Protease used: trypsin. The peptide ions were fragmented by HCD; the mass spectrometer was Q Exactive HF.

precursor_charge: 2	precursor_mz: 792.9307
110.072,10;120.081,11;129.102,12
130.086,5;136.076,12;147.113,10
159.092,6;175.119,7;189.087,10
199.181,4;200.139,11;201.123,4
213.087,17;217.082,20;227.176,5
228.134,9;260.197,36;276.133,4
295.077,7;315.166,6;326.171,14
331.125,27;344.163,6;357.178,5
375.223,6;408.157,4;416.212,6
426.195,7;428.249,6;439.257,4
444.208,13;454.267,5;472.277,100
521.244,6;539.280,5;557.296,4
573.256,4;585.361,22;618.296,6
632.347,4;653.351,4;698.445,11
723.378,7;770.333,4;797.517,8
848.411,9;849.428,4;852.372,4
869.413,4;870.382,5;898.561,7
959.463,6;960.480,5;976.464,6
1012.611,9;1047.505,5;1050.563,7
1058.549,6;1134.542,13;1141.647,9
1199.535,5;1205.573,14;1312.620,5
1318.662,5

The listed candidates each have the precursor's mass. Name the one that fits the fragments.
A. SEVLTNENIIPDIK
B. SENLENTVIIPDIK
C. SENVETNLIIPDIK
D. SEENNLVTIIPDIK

Selected: B, SENLENTVIIPDIK. The number of matched b and y ions is 7 for A, 14 for B, 8 for C and 8 for D.

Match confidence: almost certain
Assigned peaks:
* 472.28 = y4+
* 260.20 = y2+
* 331.13 = b3+
* 585.36 = y5+
* 217.08 = b2+
* 213.09 = internal-PD
* 326.17 = internal-IPD
* 444.21 = b4+
* 129.10 = y1-H2O+
* 698.45 = y6+
* 200.14 = internal-NL-CO
* 189.09 = a2+
* 147.11 = y1+
* 1012.61 = y9+
* 1141.65 = y10+
* 228.13 = internal-NL
* 797.52 = y7+
* 426.20 = b4-H2O+
* 898.56 = y8+
* 428.25 = internal-NTVI
* 416.21 = a4+
* 315.17 = internal-NTV
* 375.22 = y3+
* 227.18 = internal-II
* 454.27 = y4-H2O+
* 357.18 = internal-ENL
* 870.38 = b8-NH3+
* 130.09 = y1-NH3+
* 573.26 = b5+
* 201.12 = internal-TV
* 770.33 = b7-H2O+
* 199.18 = internal-II-CO
* 439.26 = internal-IIPD